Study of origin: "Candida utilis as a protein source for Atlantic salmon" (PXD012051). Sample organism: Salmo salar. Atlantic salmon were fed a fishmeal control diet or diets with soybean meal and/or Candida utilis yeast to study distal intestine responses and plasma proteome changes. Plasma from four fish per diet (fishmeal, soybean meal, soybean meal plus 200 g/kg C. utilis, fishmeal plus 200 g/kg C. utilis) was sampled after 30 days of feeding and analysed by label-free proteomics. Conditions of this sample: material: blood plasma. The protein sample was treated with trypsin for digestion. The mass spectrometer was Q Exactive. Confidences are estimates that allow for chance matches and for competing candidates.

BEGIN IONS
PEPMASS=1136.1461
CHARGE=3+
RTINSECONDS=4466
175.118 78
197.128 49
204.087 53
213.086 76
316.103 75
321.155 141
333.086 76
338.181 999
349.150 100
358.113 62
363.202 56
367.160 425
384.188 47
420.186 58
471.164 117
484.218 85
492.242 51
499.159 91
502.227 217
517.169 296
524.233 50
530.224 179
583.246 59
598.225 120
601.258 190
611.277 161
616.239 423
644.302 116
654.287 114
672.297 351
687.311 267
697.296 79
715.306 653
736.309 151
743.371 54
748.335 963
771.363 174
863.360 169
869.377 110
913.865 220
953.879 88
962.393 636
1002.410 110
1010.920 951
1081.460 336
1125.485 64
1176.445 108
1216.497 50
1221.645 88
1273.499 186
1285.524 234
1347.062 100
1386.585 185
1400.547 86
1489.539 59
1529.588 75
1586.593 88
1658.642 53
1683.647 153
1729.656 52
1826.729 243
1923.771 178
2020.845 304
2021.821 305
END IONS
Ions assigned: 175.118 = y1, 338.181 = y2, 611.277 = y5, 748.335 = y6, 863.360 = y7, 1125.485 = y9, 1285.524 = y10, 1400.547 = y11, 1529.588 = y12, 1658.642 = y13, 1729.656 = y14, 1826.729 = y15, 913.865 = y15++, 1923.771 = y16, 962.393 = y16++, 2020.845 = y17, 1010.920 = y17++, 197.128 = b2, 616.239 = b6, 715.306 = b7, 869.377 = b9, 1081.460 = b11, 1386.585 = b14, 321.155 = y2-NH3, 953.879 = y16-NH3++, 1002.410 = y17-NH3++, 598.225 = b6-H2O, 697.296 = b7-H2O, 687.311 = a7, 213.086 = int PD, 333.086 = int C[Carbamidomethyl]GD, 363.202 = int APPP, 367.160 = int PGPD, 492.242 = int PPPAE, 517.169 = int PSC[Carbamidomethyl]GD, 524.233 = int PPAEE, 530.224 = int PGPDY, 601.258 = int PGPDYA
Peptide: VPSC[Carbamidomethyl]GDVPGPDYAAPPPAEEDC[Carbamidomethyl]YVDHGTDYR 99%
Protein: Plasminogen (LOC106571394, A0A1S3MAB2); Location: 349-379